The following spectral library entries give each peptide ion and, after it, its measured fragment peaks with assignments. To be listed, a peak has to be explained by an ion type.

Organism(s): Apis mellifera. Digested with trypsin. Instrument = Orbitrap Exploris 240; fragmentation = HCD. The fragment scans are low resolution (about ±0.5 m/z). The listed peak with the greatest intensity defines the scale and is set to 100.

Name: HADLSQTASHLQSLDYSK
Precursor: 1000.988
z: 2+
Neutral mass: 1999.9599
# m/e,Intensity,Ion
147.2,13,y1+
181.2,43,a2+
209.2,100,b2+
234.2,27,y2+
306.2,34,b3-H2O+
324.2,58,b3+
379.2,9,y3-H2O+
397.3,42,y3+
398.2,11,y3+ M+1
409.3,25,a4+
437.3,34,b4+
494.3,8,y4-H2O+
506.3,10,b5-H2O+
512.3,28,y4+
524.3,15,b5+
625.4,15,y5+
694.5,11,y6-H2O+
712.5,26,y6+
713.3,13,y6+ M+1
735.4,10,b7-H2O+
806.5,8,b8-H2O+
822.5,8,y7-H2O+
823.5,15,y7-NH3+
824.4,17,b8+
840.6,18,y7+
893.5,12,b9-H2O+
911.5,11,b9+
953.6,27,y8+
954.5,12,y8+ M+1
1030.6,8,b10-H2O+
1048.6,15,b10+
1049.5,10,b10+ M+1
1090.7,9,y9+
1161.7,12,b11+
1177.7,11,y10+
1289.7,12,b12+
1290.6,8,b12+ M+1
1349.7,13,y12+
1350.8,10,y12+ M+1
1565.0,11,y14+
1565.9,12,y14+ M+1
//
How sure: secure

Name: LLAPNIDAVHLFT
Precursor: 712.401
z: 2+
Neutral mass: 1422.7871
# m/e,Intensity,Ion
199.3,98,a2+
227.2,100,b2+
267.2,10,y2+
280.2,5,b3-H2O+
298.3,10,b3+
380.3,6,y3+
517.4,28,y4+
518.3,7,y4+ M+1
563.8,6,y10++
616.4,5,y5+
719.4,8,b7-H2O+
802.5,9,y7+
915.6,6,y8+
1029.6,8,y9+
1030.6,5,y9+ M+1
1126.7,12,y10+
1127.7,7,y10+ M+1
//
How sure: secure

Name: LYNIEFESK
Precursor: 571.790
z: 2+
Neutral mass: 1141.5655
# m/e,Intensity,Ion
120.2,15,imm F
129.1,12,y1-H2O+
136.1,100,imm Y
147.2,11,y1+
216.2,8,y2-H2O+
234.2,27,y2+
249.2,79,a2+
259.1,7,b2-H2O+
277.2,31,b2+
345.3,11,y3-H2O+
363.2,11,y3+ or a3+
391.3,13,b3+
492.3,3,y4-H2O+
504.3,4,b4+
510.3,20,y4+
511.3,6,y4+ M+1
621.4,7,y5-H2O+
639.4,19,y5+
640.4,5,y5+ M+1
752.4,10,y6+
753.4,4,y6+ M+1
849.5,5,y7-NH3+
866.5,21,y7+
867.4,11,y7+ M+1
1029.6,7,y8+
1030.6,4,y8+ M+1
//
How sure: secure